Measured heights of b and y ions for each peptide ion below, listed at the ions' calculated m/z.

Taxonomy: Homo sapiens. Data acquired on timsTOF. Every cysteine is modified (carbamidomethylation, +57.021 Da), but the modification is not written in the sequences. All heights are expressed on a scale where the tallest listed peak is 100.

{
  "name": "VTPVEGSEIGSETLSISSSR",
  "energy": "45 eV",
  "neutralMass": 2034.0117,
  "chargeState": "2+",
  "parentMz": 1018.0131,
  "peak_list": [[583.309, 68.6, "b6"], [670.341, 89.6, "b7"], [799.383, 100.0, "b8"], [912.467, 77.9, "b9"], [969.489, 58.2, "b10"], [1123.559, 43.0, "y11"], [1236.643, 53.5, "y12"], [1365.686, 23.3, "y13"]]
}

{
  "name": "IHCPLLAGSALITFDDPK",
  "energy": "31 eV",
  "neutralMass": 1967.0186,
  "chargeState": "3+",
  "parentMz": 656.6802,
  "peak_list": [[244.166, 24.7, "y2"], [367.705, 43.2, "b6(2+)"], [403.223, 50.6, "b7(2+)"], [411.181, 20.2, "b3"], [431.734, 49.4, "b8(2+)"], [474.219, 33.3, "y4"], [475.250, 56.8, "b9(2+)"], [508.234, 37.9, "b4"], [567.310, 32.1, "b11(2+)"], [617.819, 69.1, "y12(2+)"], [621.288, 100.0, "y5"], [621.318, 14.8, "b5"], [722.336, 22.2, "y6"], [734.402, 27.1, "b6"], [805.424, 30.0, "b15(2+)"], [805.439, 49.0, "b7"], [835.420, 21.4, "y7"], [859.445, 21.4, "y16(2+)"], [862.460, 28.8, "b8"], [948.504, 42.8, "y8"], [949.492, 23.0, "b9"], [1019.541, 26.8, "y9"], [1020.530, 25.1, "b10"], [1106.573, 23.9, "y10"], [1133.614, 23.0, "b11"], [1163.594, 19.3, "y11"], [1234.631, 21.0, "y12"]]
}

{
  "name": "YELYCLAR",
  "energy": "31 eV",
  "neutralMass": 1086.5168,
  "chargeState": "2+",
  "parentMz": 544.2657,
  "peak_list": [[246.156, 19.0, "y2"], [293.113, 33.0, "b2"], [359.240, 14.9, "y3"], [406.197, 48.9, "b3"], [519.271, 69.2, "y4"], [569.261, 14.0, "b4"], [682.334, 100.0, "y5"], [729.291, 24.4, "b5"], [795.418, 67.9, "y6"], [924.461, 27.1, "y7"]]
}

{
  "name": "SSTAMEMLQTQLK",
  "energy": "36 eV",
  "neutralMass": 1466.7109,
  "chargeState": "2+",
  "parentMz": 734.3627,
  "peak_list": [[388.255, 88.9, "y3"], [478.197, 100.0, "b5"], [489.303, 51.3, "y4"], [607.239, 37.6, "b6"], [617.362, 33.3, "y5"], [730.446, 98.3, "y6"], [738.280, 40.2, "b7"], [861.486, 29.1, "y7"], [979.422, 44.4, "b9"], [990.529, 59.8, "y8"], [1121.569, 44.4, "y9"], [1192.606, 75.2, "y10"]]
}

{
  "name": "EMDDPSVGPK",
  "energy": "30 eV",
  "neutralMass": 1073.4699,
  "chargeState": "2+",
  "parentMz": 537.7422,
  "peak_list": [[244.166, 21.4, "y2"], [261.090, 27.9, "b2"], [301.187, 19.3, "y3"], [400.255, 24.5, "y4"], [487.287, 43.1, "y5"], [491.144, 15.1, "b4"], [584.340, 100.0, "y6"], [675.229, 11.8, "b6"], [699.367, 31.3, "y7"], [814.394, 92.5, "y8"], [831.319, 7.5, "b8"], [945.435, 7.5, "y9"]]
}

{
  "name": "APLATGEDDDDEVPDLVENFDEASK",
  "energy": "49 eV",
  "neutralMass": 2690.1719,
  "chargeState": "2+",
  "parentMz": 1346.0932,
  "peak_list": [[305.182, 39.8, "y3"], [640.330, 94.9, "b7"], [755.357, 95.9, "b8"], [810.363, 33.7, "y7"], [870.384, 55.1, "b9"], [939.405, 66.3, "y8"], [985.411, 55.1, "b10"], [1038.474, 49.0, "y9"], [1100.438, 100.0, "b11"], [1229.480, 84.7, "b12"], [1328.549, 56.1, "b13"], [1363.638, 51.0, "y12"], [1653.713, 44.9, "b16"]]
}

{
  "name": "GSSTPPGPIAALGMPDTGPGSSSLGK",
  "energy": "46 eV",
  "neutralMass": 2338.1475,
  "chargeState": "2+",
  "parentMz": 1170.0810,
  "peak_list": [[404.250, 67.2, "y4"], [430.193, 52.6, "b5"], [584.267, 100.0, "b7"], [732.389, 55.2, "y8"], [890.458, 64.6, "y10"], [1005.485, 62.1, "y11"], [1049.563, 37.9, "b12"], [1102.537, 37.1, "y12"], [1106.584, 39.6, "b13"], [1233.578, 27.6, "y13"], [1237.625, 39.6, "b14"], [1290.599, 49.1, "y14"]]
}

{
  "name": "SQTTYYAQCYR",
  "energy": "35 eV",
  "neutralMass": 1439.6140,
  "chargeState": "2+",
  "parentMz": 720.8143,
  "peak_list": [[216.098, 44.0, "b2"], [317.146, 42.5, "b3"], [338.182, 36.1, "y2"], [498.213, 34.6, "y3"], [581.257, 19.5, "b5"], [626.271, 25.2, "y4"], [697.309, 92.1, "y5"], [744.320, 8.3, "b6"], [860.372, 100.0, "y6"], [1023.435, 20.3, "y7"], [1124.483, 51.5, "y8"], [1225.531, 23.3, "y9"]]
}

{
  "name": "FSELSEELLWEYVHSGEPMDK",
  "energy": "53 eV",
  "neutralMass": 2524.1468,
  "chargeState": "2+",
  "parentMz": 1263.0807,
  "peak_list": [[490.233, 90.0, "y4"], [676.297, 94.0, "y6"], [763.329, 48.0, "y7"], [822.352, 45.0, "b7"], [900.388, 56.0, "y8"], [1048.520, 46.0, "b9"], [1291.562, 100.0, "y11"], [1477.642, 87.0, "y12"], [1590.726, 64.0, "y13"]]
}

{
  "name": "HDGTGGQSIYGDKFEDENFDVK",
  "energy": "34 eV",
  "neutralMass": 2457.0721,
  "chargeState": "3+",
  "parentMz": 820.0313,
  "peak_list": [[246.181, 65.3, "y2"], [370.652, 100.0, "b8(2+)"], [622.320, 64.5, "y5"], [635.801, 81.0, "y10(2+)"], [653.264, 53.7, "b7"], [751.362, 38.0, "y6"], [796.852, 65.3, "b15(2+)"], [803.357, 67.8, "y13(2+)"], [853.380, 74.4, "b9"], [854.366, 36.4, "b16(2+)"], [859.899, 80.2, "y14(2+)"], [866.389, 38.0, "y7"], [995.432, 76.9, "y8"], [1049.443, 100.0, "b19(2+)"], [1103.500, 68.6, "y20(2+)"], [1106.956, 43.0, "b20(2+)"], [1142.500, 52.9, "y9"], [1156.491, 76.0, "b21(2+)"]]
}

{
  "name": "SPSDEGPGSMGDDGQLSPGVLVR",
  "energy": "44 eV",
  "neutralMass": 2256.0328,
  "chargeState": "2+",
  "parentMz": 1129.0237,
  "peak_list": [[387.151, 86.4, "b4"], [543.361, 25.9, "y5"], [640.414, 66.7, "y6"], [727.446, 76.6, "y7"], [814.321, 69.1, "b9"], [840.530, 75.3, "y8"], [1025.610, 100.0, "y10"], [1232.437, 53.1, "b13"], [1443.726, 69.1, "y14"]]
}

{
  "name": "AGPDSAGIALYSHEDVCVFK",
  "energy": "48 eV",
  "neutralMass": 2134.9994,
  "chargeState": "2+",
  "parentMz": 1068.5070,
  "peak_list": [[294.181, 100.0, "y2"], [393.250, 85.4, "y3"], [428.178, 32.5, "b5"], [499.215, 45.5, "b6"], [553.280, 23.6, "y4"], [556.236, 67.5, "b7"], [652.349, 39.0, "y5"], [669.320, 27.6, "b8"], [740.357, 34.2, "b9"], [767.376, 99.2, "y6"], [853.441, 47.1, "b10"], [896.418, 31.7, "y7"], [1033.477, 50.4, "y8"], [1283.573, 37.4, "y10"], [1396.657, 29.3, "y11"], [1467.694, 33.3, "y12"], [1484.665, 35.8, "b15"], [1580.778, 25.2, "y13"], [1637.799, 57.7, "y14"]]
}

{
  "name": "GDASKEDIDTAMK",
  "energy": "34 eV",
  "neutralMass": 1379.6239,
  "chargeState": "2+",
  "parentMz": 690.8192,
  "peak_list": [[244.093, 29.0, "b3"], [278.153, 53.9, "y2"], [331.125, 36.7, "b4"], [349.190, 40.8, "y3"], [450.238, 100.0, "y4"], [459.220, 18.3, "b5"], [565.265, 18.3, "y5"], [588.262, 34.0, "b6"], [678.349, 10.9, "y6"], [703.289, 68.1, "b7"], [793.376, 24.3, "y7"], [816.373, 26.3, "b8"], [922.419, 33.1, "y8"], [931.400, 26.0, "b9"], [1032.448, 24.6, "b10"], [1050.514, 35.2, "y9"], [1103.485, 25.4, "b11"], [1137.546, 17.2, "y10"], [1208.583, 9.2, "y11"], [1234.526, 11.5, "b12"]]
}